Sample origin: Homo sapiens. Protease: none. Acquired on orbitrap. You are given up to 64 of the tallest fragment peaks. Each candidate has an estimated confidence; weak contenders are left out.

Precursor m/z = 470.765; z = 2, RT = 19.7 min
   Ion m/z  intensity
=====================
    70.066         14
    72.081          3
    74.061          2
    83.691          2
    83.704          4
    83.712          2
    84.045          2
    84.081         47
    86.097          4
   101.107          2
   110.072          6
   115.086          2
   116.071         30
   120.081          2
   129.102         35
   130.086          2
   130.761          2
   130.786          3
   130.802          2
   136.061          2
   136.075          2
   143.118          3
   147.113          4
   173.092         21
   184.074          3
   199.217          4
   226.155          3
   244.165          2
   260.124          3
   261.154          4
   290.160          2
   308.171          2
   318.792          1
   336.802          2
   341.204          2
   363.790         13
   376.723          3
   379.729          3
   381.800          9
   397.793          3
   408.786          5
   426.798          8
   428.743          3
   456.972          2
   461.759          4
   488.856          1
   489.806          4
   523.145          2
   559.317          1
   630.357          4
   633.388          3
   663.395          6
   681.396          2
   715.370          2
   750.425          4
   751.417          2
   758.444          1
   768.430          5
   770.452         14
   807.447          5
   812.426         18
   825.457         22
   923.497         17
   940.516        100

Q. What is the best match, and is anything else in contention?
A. {"KPRTPTSGP": 0.99}

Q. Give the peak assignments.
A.
P immonium	70.07
T immonium	74.06
K-NH3 immonium	84.08
a1+	101.11
y1+	116.07
y2+	173.09
b2+	226.16
y3+	260.12
b6++	341.20
p-H2O++	461.76
b6-H2O+	663.40
b6+	681.40
y7+	715.37
b7-H2O+	750.43
b7-NH3+	751.42
b7+	768.43
b8-H2O+	807.45
y8+	812.43
b8+	825.46
p+	940.52

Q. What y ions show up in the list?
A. y1, y2, y3, y7 and y8.

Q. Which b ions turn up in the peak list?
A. b2, b6, b7 and b8.

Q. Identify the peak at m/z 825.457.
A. The peak at m/z 825.457 belongs to b8+, i.e. the first 8 residues (KPRTPTSG), charge 1+.

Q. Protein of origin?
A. Protein lin-54 homolog (LIN54, Q6MZP7), residues 232 to 240.